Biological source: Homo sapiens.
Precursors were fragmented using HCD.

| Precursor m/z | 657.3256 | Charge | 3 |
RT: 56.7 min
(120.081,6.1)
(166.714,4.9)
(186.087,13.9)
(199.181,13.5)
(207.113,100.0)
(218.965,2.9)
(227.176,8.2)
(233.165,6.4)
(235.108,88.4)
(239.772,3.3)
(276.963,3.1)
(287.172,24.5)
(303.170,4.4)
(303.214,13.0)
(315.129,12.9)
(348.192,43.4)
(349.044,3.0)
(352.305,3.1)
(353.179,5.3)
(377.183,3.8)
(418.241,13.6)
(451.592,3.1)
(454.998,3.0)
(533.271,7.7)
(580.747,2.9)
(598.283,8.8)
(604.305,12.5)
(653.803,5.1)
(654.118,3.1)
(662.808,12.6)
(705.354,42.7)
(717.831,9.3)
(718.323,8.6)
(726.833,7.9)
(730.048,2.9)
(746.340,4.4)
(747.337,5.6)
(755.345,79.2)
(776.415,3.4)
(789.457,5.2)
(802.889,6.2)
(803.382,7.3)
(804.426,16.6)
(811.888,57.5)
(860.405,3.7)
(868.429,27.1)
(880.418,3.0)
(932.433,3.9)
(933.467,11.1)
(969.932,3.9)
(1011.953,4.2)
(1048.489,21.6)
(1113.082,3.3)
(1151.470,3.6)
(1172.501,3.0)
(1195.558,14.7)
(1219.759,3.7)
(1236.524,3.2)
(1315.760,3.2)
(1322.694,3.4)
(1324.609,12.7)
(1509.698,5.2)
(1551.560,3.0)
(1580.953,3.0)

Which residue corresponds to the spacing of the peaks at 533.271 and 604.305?
The gap is 71.034, which matches alanine (A), residue mass 71.037.

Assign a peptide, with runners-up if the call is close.
SFILGQEFDEVTADDRK
Estimated probability: 99%

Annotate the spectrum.
120.081 -> immonium F, 186.087 -> internal-GQ, 199.181 -> internal-IL-CO, 207.113 -> a2, 227.176 -> internal-IL, 235.108 -> b2, 303.214 -> y2, 315.129 -> internal-GQE, 348.192 -> b3, 353.179 -> y6++, 418.241 -> y3, 533.271 -> y4, 598.283 -> y10++, 604.305 -> y5, 653.803 -> y11-H2O++, 662.808 -> y11++, 705.354 -> y6, 717.831 -> y12-H2O++, 718.323 -> y12-NH3++, 726.833 -> y12++, 746.340 -> y13-H2O++, 755.345 -> y13++, 802.889 -> y14-H2O++, 803.382 -> y14-NH3++, 804.426 -> y7, 811.888 -> y14++, 868.429 -> y15++, 933.467 -> y8, 1048.489 -> y9, 1195.558 -> y10, 1324.609 -> y11

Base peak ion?
Ion: a2. m/z: 207.113. Corresponds to the first 2 residues (SF), charge 1+, minus CO.